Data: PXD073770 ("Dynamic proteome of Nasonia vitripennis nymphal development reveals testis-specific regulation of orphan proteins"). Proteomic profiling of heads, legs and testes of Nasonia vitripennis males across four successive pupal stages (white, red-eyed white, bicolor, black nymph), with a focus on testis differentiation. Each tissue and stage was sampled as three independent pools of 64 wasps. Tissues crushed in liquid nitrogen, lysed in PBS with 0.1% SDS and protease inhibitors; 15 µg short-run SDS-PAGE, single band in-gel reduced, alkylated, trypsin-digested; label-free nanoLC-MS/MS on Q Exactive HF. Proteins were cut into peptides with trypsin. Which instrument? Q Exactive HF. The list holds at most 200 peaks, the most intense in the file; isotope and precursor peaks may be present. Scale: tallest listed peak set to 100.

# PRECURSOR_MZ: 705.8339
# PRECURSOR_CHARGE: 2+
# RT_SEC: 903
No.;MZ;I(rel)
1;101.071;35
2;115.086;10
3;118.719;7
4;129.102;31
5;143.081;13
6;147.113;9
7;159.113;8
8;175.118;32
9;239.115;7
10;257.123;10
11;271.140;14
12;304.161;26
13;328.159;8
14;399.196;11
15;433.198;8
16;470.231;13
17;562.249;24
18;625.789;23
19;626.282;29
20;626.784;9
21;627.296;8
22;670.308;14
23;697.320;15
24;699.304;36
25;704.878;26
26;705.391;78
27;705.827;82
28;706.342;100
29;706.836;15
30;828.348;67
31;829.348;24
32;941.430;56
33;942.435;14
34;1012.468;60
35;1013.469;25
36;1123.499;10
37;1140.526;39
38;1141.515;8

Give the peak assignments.
y1	175.118
y2	304.161
y3	433.198
y4	562.249
y5	699.304
y6	828.348
y7	941.430
y8	1012.468
y9	1140.526
y11^2	670.308
b2	143.081
b3	271.140
b4	399.196
b5	470.231
y9-17	1123.499
y10-18^2	625.789
y10-17^2	626.282
a2	115.086
precursor-17^2	697.320
int QQ	257.123
int AQQ	328.159
imm Q	101.071
y10-17^2 iso1	626.784
y6 iso1	829.348
y7 iso1	942.435
y8 iso1	1013.469

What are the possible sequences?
{"AAQQAIEHEEER": "99%"}

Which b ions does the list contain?
b2, b3, b4 and b5.

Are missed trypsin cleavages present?
Zero missed sites.

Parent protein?
Talin-1 (A0A7M7H5R8), residues 2495 to 2506.

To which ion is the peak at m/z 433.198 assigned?
You are looking at y3 at m/z 433.198, which corresponds to the last 3 residues (EER), charge 1+.